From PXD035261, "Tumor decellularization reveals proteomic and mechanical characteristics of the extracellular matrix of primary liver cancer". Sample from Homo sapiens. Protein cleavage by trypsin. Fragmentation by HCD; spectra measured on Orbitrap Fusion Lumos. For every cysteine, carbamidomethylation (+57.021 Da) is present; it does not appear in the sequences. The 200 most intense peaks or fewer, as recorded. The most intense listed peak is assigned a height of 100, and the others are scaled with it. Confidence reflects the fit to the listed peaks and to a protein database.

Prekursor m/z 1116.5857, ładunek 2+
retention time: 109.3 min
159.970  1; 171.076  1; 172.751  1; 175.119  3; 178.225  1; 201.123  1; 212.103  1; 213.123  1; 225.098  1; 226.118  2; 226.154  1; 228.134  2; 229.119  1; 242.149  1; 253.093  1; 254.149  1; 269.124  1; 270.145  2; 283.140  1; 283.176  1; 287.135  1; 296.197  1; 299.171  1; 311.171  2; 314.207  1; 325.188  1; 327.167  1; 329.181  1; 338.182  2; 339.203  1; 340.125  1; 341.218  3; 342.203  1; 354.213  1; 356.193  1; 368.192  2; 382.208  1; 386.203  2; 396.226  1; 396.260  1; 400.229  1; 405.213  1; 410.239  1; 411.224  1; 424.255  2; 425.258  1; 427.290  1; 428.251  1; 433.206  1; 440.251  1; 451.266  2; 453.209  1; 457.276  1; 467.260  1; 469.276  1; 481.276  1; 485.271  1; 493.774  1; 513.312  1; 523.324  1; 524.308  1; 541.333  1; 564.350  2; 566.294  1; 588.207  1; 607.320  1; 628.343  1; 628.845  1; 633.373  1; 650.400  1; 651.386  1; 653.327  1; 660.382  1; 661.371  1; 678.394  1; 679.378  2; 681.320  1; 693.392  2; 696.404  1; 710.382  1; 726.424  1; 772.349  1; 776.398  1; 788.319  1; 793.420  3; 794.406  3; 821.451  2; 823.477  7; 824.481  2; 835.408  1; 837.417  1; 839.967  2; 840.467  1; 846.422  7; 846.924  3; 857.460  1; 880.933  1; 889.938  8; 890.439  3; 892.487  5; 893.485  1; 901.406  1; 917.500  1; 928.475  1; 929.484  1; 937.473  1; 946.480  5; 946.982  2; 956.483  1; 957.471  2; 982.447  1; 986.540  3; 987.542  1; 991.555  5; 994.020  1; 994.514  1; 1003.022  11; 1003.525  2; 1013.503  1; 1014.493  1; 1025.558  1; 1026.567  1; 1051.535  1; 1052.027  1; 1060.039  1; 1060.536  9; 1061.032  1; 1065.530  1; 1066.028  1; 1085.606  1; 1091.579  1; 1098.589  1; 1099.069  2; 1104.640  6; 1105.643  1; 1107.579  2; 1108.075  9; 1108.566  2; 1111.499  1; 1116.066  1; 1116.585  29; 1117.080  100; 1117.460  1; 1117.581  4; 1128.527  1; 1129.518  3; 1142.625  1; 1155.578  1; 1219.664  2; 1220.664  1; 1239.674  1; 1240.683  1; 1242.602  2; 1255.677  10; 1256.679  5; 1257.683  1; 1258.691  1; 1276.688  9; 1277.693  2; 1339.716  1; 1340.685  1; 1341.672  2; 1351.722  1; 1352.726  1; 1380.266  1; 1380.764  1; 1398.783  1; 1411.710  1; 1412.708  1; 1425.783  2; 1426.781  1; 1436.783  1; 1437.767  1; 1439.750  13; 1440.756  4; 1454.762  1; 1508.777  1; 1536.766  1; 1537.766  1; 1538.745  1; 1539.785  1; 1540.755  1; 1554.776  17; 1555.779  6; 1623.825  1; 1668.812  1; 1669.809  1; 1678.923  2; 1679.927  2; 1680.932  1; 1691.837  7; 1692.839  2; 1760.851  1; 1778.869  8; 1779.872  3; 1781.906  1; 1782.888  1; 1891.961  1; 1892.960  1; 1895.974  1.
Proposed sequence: INLLSHDYGDIVAQELLYR
Reliability: 0.99
Competing matches: none in contention
PTMs: none
Elemental formula: C101H158N26O31
Monoisotopic mass: 2231.1586 Da
Precursor mass error: -0.8 ppm
Intensity explained: 48%
Bond coverage: 18 of 18
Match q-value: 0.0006
Source protein: Mesoderm-specific transcript homolog protein (MEST, Q5EB52)
Precursor neutral mass: 2231.157 Da
Peak annotations:
175.119,y1
338.182,y2
451.266,y3
564.350,y4
693.392,y5
821.451,y6
892.487,y7
991.555,y8
1104.640,y9
1219.664,y10
1276.688,y11
1439.750,y12
1554.776,y13
1691.837,y14
846.422,y14^2+
1778.869,y15
889.938,y15^2+
1891.961,y16
946.480,y16^2+
1003.022,y17^2+
1060.039,y18^2+
228.134,b2
341.218,b3
541.333,b5
678.394,b6
793.420,b7
956.483,b8
1013.503,b9
1128.527,b10
1340.685,b12
1411.710,b13
1539.785,b14
1668.812,b15
1781.906,b16
1536.766,y13-H2O
837.417,y14-H2O^2+
1760.851,y15-H2O
880.933,y15-H2O^2+
937.473,y16-H2O^2+
994.020,y17-H2O^2+
1051.535,y18-NH3^2+
523.324,b5-H2O
524.308,b5-NH3
660.382,b6-H2O
661.371,b6-NH3
776.398,b7-NH3
1111.499,b10-NH3
650.400,a6
1107.579,parent-H2O^2+
1108.075,parent-NH3^2+
1116.585,parent^2+
201.123,internal LS
225.098,internal SH
229.119,internal DI
253.093,internal HD
296.197,internal LLS-H2O
299.171,internal VAQ
314.207,internal LLS
340.125,internal SHD
428.251,internal NLLS
453.209,internal LSHD
846.924,y14^2+ M+1
890.439,y15^2+ M+1
893.485,y7 M+1
946.982,y16^2+ M+1
994.514,y17-H2O^2+ M+1
1003.525,y17^2+ M+1
1052.027,y18-NH3^2+ M+1
1105.643,y9 M+1
1220.664,y10 M+1
1277.693,y11 M+1
1412.708,b13 M+1
1440.756,y12 M+1
1537.766,y13-H2O M+1
1555.779,y13 M+1
1669.809,b15 M+1
1692.839,y14 M+1
1779.872,y15 M+1
1892.960,y16 M+1